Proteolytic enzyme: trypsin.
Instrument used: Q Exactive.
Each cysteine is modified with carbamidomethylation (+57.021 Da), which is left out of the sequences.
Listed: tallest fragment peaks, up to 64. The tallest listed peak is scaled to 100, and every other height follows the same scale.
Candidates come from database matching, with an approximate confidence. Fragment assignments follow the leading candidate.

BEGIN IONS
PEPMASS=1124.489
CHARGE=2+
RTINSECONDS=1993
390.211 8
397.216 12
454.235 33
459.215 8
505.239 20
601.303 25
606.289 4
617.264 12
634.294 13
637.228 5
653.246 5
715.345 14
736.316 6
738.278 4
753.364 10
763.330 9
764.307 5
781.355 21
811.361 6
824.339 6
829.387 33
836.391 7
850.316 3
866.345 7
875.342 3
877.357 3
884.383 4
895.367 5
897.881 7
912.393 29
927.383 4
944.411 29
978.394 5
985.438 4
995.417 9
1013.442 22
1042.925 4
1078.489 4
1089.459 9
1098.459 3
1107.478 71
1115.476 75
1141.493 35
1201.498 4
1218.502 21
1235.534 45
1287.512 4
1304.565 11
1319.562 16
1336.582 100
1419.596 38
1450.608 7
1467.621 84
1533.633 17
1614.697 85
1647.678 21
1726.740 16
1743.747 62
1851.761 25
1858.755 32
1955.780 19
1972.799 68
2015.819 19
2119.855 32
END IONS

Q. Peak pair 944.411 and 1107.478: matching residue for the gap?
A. Difference 163.067, in line with tyrosine (Y) (residue mass 163.063).

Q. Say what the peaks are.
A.
390.211 b_3
397.216 y_3
454.235 y_4
505.239 b_4
601.303 y_5
606.289 a_5
617.264 b_5-NH3
634.294 b_5
715.345 y_6
763.330 b_6-H2O
781.355 b_6
811.361 y_7-H2O
824.339 b_13²⁺
829.387 y_7
895.367 b_7-NH3
897.881 b_14²⁺
912.393 b_7
927.383 y_8-NH3
944.411 y_8
978.394 y_16-NH3²⁺
995.417 b_8-H2O
1013.442 b_8
1042.925 b_17-NH3²⁺
1089.459 y_9-H2O
1107.478 y_9
1115.476 p-H2O²⁺
1141.493 b_9
1218.502 y_10-NH3
1235.534 y_10
1287.512 b_10-NH3
1304.565 b_10
1319.562 y_11-NH3
1336.582 y_11
1419.596 b_11
1450.608 y_12-NH3
1467.621 y_12
1533.633 b_12
1614.697 y_13
1647.678 b_13
1743.747 y_14
1851.761 b_15
1858.755 y_15
1955.780 y_16-NH3
1972.799 y_16
2119.855 y_17

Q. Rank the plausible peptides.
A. KFNDEFMTQYDNNFGYSK [very high]

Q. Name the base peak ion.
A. The peak at m/z 1336.582 is assigned to y_11, which represents the last 11 residues (TQYDNNFGYSK), charge 1+.

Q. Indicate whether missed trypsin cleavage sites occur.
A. missed=1; after K1.

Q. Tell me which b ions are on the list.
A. b3, b4, b5, b6, b7, b8, b9, b10, b11, b12, b13, b14 and b15.

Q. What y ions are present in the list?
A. y3, y4, y5, y6, y7, y8, y9, y10, y11, y12, y13, y14, y15, y16 and y17.